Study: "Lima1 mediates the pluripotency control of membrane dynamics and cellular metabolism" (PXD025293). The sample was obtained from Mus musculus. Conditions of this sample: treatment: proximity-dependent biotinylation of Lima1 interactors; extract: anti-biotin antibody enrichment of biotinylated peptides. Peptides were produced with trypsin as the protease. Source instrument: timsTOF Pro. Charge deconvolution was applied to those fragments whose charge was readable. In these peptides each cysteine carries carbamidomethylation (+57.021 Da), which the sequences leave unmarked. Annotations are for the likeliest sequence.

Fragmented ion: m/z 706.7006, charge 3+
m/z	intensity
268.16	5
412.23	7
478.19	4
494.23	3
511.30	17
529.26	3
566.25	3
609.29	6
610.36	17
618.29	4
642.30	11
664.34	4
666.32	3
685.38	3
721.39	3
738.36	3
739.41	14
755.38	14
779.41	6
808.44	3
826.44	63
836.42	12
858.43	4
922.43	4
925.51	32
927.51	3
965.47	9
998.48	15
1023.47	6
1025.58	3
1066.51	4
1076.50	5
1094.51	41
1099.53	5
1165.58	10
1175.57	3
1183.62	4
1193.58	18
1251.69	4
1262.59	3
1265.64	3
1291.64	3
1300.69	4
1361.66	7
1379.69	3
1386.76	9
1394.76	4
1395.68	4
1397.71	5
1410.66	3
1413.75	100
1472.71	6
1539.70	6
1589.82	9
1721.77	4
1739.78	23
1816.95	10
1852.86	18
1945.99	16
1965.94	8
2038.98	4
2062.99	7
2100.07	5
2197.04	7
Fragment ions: y4+ (412.23), y5+ (511.30), y6+ (610.36), y7+ (739.41), y8+ (826.44), y9+ (925.51), y15+ (1589.82), y18+ (1816.95), y19+ (1945.99), b6+ (529.26), b7+ (666.32), b9+ (836.42), b10+ (965.47), b11+ (1094.51), b12+ (1193.58), b14+ (1379.69), y7-H2O+ (721.39), y8-H2O+ (808.44), y12-NH3+ (1265.64), b11-H2O+ (1076.50), b12-H2O+ (1175.57), b14-H2O+ (1361.66), a11+ (1066.51), a12+ (1165.58)
Putative peptide: ATEGAVHAVEEVVSEVVGHAK
Conf.: very high, 99%
Modifications: none
Share of listed intensity explained: 48%
Cleavages seen: 13 of 20
Source protein: Protein FAM25A (Fam25a, Q8CF02)
Position in protein: 20-40
Protein's organism: Mus musculus
Precursor neutral mass: 2117.080 Da